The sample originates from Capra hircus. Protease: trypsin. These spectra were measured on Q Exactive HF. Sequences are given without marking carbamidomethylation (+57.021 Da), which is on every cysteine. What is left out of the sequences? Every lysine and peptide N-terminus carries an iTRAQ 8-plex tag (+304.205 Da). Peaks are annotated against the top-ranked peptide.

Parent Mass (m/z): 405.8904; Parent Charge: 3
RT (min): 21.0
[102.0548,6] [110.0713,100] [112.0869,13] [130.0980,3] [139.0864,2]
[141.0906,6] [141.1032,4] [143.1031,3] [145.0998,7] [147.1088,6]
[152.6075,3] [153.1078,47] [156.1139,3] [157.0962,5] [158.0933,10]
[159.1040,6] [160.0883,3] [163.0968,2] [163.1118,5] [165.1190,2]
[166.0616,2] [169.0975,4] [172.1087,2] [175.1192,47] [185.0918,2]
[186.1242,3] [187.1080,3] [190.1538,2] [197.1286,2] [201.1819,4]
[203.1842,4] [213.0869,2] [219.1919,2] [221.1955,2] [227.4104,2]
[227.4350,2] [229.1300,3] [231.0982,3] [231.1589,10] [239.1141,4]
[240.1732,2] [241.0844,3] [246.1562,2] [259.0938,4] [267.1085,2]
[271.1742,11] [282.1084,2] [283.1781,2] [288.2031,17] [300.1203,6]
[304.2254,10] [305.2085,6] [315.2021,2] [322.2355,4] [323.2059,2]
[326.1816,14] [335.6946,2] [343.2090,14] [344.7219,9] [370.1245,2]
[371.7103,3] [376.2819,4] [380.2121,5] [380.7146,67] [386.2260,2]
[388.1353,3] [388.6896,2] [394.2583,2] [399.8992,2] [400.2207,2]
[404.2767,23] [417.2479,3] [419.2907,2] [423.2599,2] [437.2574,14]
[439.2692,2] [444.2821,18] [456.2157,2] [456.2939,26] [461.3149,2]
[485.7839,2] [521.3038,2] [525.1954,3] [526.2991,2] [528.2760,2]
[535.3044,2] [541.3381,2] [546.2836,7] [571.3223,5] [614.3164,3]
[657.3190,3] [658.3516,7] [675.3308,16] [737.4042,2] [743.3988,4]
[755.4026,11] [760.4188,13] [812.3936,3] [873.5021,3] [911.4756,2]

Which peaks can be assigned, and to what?
E immonium	102.0548
H immonium	110.0713
R-NH3 immonium	112.0869
y1-NH3	158.0933
y1	175.1192
b2 2+	271.1742
y2	288.2031
b3 2+	335.6946
internal EEE-H2O	370.1245
a1	376.2819
internal EEE	388.1353
b4 2+	400.2207
b1	404.2767
y3	417.2479
internal HEEE	525.1954
y4-H2O	528.2760
b2	541.3381
y4	546.2836
y5-H2O	657.3190
y5	675.3308
y6	812.3936

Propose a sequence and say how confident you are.
VHEEEIR
Chance of being right: 99%

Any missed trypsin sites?
Missed sites: 0.

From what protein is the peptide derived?
Desmin (A0A8C2NWD5), residues 327 to 333 (not unique: other genes encoding it, 3).